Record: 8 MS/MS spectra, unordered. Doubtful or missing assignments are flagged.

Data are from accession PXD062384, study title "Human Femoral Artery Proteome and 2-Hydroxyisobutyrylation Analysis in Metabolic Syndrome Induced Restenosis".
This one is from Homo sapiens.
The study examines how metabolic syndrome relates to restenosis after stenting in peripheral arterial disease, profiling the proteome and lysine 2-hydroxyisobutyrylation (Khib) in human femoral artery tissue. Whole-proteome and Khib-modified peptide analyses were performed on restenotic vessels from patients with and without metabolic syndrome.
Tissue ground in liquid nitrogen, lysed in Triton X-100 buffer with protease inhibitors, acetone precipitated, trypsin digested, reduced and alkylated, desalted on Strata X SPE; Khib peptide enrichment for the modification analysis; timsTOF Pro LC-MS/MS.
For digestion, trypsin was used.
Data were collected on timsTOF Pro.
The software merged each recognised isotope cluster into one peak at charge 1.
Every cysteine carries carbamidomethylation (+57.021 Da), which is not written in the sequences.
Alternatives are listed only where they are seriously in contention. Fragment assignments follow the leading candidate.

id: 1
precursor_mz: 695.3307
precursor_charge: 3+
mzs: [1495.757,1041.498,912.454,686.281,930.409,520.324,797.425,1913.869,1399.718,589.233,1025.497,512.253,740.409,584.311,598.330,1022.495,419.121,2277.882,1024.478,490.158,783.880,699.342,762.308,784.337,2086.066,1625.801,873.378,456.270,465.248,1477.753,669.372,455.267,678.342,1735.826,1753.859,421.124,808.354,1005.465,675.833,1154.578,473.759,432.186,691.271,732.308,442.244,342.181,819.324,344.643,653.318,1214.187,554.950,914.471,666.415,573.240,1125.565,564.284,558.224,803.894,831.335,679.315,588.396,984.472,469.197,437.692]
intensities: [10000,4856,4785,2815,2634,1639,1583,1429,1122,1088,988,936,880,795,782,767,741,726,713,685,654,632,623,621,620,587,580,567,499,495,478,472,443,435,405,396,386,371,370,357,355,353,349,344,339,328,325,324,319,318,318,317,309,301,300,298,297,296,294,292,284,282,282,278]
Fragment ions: {"y5": 598.33, "y6 +A": 669.37, "y7 +A": 740.41, "y8 +G": 797.43, "y9 +N[+0.9840]": 912.45, "y10 +E": 1041.50, "y11 +I": 1154.58, "y14 +PPF": 1495.76, "y16 +EE": 1753.86, "y17 +C": 1913.87, "b5": 589.23, "b6 +P": 686.28, "b8 +PF": 930.41, "y10-NH3": 1024.48, "y10-H2O++": 512.25, "y14-H2O": 1477.75, "y15-H2O++": 803.89, "y16-H2O": 1735.83, "int(PPF)": 342.18, "int(CEE)": 419.12, "int(PPFI)": 455.27, "int(ACEE)": 490.16, "int(PPFIE)": 584.31}
Peptide call: VACEEPPFIEN[+0.9840]GAANLHSK (secure, 99%)
Calculated monoisotopic mass: 2082.9681 Da
Precursor error: +1.1 ppm
Backbone bonds with an ion: 11 of 18
Protein: Coagulation factor XIII B chain (F13B, P05160)
Position in protein: 334-352

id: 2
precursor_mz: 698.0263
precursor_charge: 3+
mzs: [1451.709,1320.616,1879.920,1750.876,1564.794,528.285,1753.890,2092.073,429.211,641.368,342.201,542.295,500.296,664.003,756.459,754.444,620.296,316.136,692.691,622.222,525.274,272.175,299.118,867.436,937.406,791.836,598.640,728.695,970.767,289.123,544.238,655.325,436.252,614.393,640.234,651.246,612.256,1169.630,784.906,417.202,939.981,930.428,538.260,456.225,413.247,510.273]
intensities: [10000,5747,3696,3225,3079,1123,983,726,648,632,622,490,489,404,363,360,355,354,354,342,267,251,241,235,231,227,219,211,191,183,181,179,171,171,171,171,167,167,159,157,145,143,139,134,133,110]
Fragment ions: {"y13": 1451.71, "y14 +I": 1564.79, "y15 +W": 1750.88, "y16 +E": 1879.92, "b3 +LVE": 342.20, "b4 +W": 528.29, "b5 +I": 641.37, "y12-H2O": 1320.62, "y15-NH3++": 867.44, "b4-H2O": 510.27, "p": 2092.07, "int(EWI)": 429.21, "int(EWII)": 542.30}
Peptide call: LVEWIIVQ[-17.0265]CGPDVGRPDR (outside chance, 35%)

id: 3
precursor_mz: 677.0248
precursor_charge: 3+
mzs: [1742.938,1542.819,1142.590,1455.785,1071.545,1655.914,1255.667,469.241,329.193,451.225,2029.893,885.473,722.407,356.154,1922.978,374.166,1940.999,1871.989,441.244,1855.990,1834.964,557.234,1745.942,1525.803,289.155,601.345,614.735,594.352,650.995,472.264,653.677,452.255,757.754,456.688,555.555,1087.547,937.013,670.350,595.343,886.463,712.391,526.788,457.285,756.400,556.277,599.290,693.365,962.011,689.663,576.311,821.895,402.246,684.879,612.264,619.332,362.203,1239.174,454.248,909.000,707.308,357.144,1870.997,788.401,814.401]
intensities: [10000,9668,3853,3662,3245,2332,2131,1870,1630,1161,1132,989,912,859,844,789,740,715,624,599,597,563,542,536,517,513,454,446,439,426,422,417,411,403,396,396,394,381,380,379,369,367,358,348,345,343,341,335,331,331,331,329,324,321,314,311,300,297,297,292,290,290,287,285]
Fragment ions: nothing assigned
Peptide call: unidentified

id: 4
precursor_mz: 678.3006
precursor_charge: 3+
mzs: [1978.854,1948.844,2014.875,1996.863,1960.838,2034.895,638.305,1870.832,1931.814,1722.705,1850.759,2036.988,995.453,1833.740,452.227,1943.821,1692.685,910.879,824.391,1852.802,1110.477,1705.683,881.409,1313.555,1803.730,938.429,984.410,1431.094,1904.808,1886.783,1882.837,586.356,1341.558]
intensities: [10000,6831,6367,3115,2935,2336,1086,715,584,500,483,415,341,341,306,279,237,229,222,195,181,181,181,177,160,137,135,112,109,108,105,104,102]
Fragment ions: {"y3 +YNR": 452.23, "y4 +W": 638.31, "y5 +W": 824.39, "y6 +G": 881.41, "y7 +G": 938.43, "y8 +G": 995.45, "y9 +D": 1110.48}
Peptide call: K[+162.0528]QCSKEDGGGWWYNR (outside chance, 30%) or KQCSK[+162.0528]EDGGGWWYNR (outside chance, 10%)

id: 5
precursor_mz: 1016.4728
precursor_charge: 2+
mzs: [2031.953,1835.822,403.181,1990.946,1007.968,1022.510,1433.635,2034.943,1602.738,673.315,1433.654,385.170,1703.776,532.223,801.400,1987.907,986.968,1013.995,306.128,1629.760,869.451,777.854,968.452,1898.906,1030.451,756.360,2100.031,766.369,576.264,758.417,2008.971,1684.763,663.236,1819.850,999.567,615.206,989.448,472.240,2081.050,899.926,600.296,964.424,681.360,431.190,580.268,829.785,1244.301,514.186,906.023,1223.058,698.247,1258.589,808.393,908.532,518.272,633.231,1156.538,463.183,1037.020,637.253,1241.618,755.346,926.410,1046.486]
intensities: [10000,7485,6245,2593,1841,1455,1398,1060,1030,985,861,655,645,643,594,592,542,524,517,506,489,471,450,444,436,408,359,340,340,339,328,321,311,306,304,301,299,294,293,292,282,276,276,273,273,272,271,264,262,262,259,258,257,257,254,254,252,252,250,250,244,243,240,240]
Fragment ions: {"y3 +ATD": 306.13, "y4 +P": 403.18, "y5 +E": 532.22, "y17": 1835.82, "b7": 756.36, "b8 +L": 869.45, "b11 +KDE": 1241.62, "b15": 1629.76, "b18 +PAT": 1898.91, "y4-H2O": 385.17, "y12-H2O": 1258.59, "p-NH3++": 1007.97, "p": 2031.95, "int(PGFE)": 431.19, "int(GFEE)": 463.18}
Peptide call: PVPGFEELKDETSAEPATD (probable, 90%)
Calculated monoisotopic mass: 2030.9320 Da
Precursor error: -0.5 ppm
Backbone bonds with an ion: 8 of 18
Protein: Protein farnesyltransferase subunit beta (FNTB, P49356)
Position in protein: 419-437

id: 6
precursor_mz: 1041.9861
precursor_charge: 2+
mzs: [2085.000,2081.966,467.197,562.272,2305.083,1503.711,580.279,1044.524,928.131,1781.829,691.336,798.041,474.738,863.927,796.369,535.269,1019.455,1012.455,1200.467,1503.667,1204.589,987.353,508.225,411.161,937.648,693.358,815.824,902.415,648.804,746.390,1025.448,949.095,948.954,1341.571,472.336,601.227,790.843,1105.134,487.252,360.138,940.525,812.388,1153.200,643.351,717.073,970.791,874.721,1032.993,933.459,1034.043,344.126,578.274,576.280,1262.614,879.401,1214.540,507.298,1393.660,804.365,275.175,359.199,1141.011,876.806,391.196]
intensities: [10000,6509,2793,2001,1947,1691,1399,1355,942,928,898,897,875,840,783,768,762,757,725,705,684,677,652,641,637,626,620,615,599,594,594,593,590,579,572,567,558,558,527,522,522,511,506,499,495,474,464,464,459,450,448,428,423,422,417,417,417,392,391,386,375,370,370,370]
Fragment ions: {"y6": 746.39, "y10": 1204.59, "y13 +PDS": 1503.71, "b4": 467.20, "b5 +L": 580.28, "b8 +PDS": 879.40, "b5-H2O": 562.27, "p-H2O++": 1032.99}
Peptide call: YATMLPDSTEIDQDTINR (uncertain, 45%)

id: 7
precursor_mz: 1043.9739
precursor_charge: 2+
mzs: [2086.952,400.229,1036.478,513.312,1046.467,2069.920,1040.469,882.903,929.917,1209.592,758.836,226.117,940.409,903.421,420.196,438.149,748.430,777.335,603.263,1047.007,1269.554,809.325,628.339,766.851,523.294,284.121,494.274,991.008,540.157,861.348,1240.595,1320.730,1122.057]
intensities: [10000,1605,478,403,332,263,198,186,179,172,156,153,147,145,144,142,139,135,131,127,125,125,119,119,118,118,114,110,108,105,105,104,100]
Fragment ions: {"y3 +PQR": 400.23, "y4 +I": 513.31, "y5 +D": 628.34, "y10": 1209.59, "b6": 777.34, "y15-H2O++": 929.92, "b7-NH3": 861.35}
Peptide call: PINYCETGLHNCDIPQR (probable, 90%)
Calculated monoisotopic mass: 2085.9360 Da
Precursor error: -1.3 ppm
Backbone bonds with an ion: 5 of 16
Protein: Nidogen-1 (NID1, P14543)
Position in protein: 758-774

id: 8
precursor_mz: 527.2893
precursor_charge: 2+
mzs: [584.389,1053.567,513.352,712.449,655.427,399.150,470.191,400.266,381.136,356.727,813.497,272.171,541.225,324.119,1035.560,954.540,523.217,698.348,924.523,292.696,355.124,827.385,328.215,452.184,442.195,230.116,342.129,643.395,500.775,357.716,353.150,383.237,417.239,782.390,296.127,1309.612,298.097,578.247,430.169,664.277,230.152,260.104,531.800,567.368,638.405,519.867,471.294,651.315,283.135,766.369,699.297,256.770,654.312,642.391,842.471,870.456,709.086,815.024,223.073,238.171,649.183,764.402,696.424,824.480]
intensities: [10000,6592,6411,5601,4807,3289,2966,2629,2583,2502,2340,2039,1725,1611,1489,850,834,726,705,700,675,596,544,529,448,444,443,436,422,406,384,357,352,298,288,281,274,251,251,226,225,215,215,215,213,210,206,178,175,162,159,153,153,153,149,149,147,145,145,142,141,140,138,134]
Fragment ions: {"y2 +PR": 272.17, "y3 +K": 400.27, "y4 +L": 513.35, "y5 +A": 584.39, "y5++": 292.70, "y6 +A": 655.43, "y6++": 328.22, "y7 +G": 712.45, "y7++": 356.73, "y8 +T": 813.50, "y9 +E[-18.0106]": 924.52, "b3 +EE[-18.0106]T": 342.13, "b4 +G": 399.15, "b5 +A": 470.19, "b6 +A": 541.23, "b7 +L": 654.31, "b8 +K": 782.39, "y3-NH3": 383.24, "y5-NH3": 567.37, "y6-NH3": 638.41, "b2-H2O": 223.07, "b3-H2O": 324.12, "b4-H2O": 381.14, "b5-H2O": 452.18, "b6-H2O": 523.22, "b8-H2O": 764.40, "a5": 442.20, "p": 1053.57, "int(TGA)": 230.12}
Peptide call: EE[-18.0106]TGAALKPR (uncertain, 55%) or E[-18.0106]ETGAALKPR (outside chance, 35%)
Protein: Collagen alpha-1(XVIII) chain (COL18A1, P39060)
Position in protein: 679-688